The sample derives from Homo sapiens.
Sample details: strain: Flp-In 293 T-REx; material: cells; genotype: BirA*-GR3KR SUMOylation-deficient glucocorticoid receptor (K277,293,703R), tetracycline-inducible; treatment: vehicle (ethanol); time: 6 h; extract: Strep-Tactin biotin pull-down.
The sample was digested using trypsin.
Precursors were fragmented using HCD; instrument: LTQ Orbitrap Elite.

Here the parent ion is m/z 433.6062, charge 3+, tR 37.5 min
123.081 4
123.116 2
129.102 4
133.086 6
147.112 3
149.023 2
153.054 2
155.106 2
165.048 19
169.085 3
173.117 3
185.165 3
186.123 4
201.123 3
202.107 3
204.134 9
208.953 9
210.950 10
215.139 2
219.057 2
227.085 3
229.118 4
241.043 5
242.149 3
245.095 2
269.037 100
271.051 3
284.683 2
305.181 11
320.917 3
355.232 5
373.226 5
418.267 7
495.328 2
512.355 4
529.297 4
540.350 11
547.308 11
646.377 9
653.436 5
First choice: [+57.0215]-KLAGILVELTGK, probability 0.75 or none of these, probability 0.25
Peak assignments: 547.308 = y5; 305.181 = y3; 540.350 = b5; 204.134 = y2; 646.377 = y6; 418.267 = y4; 653.436 = b6; 355.232 = internal-LAGI; 129.102 = y1-H2O; 512.355 = a5; 186.123 = b1; 529.297 = y5-H2O; 242.149 = internal-LAG; 147.112 = y1; 201.123 = y4-NH3++